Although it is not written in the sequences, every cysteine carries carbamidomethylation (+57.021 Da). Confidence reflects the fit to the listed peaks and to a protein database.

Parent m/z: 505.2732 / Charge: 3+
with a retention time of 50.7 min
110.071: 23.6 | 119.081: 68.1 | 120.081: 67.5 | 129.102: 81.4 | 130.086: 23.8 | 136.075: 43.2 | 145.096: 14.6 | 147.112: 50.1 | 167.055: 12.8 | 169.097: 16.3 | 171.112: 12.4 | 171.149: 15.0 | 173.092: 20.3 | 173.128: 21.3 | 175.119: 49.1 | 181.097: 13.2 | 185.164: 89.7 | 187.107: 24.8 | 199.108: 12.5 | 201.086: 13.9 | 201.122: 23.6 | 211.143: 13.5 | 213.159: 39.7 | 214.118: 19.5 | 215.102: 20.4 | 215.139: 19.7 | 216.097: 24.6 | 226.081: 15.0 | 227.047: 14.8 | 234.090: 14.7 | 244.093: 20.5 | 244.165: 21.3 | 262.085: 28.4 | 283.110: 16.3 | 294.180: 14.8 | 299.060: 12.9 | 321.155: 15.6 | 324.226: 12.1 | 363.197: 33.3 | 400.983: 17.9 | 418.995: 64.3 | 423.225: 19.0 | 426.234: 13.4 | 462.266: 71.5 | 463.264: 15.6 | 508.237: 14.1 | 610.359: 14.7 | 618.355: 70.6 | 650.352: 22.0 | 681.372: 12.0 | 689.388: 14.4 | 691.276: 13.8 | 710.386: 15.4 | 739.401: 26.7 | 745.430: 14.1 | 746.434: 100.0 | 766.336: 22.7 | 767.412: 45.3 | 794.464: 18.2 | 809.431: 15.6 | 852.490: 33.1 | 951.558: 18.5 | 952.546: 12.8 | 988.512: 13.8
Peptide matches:
  VDSGGFVIEHVQVK (prob. 90%)
PTMs: none
Elemental formula: C68H108N18O21
Theoretical neutral mass: 1512.7936 Da
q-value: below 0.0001
Stretches of unproven order: V1-D2, S3-F6, H10-V13
Annotated peaks: {"110.071": "H immonium", "120.081": "F immonium", "129.102": "y1-H2O", "130.086": "y1-NH3", "147.112": "y1", "187.107": "a2", "215.102": "b2", "610.359": "y5", "650.352": "y12^2", "739.401": "y6", "852.490": "y7", "951.558": "y8"}
Probably mixed in: IVPTLNQGAGVVTSR, 3+, precursor 504.62. Ions: y1 175.119, b2 213.159, y3 363.197, y4 462.266, y6 618.355, y7 689.388, y10 988.512

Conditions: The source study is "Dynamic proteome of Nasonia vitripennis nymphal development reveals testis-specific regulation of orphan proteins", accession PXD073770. Sample source (organism): Nasonia vitripennis. Digestion: trypsin. MS/MS acquired on Q Exactive HF.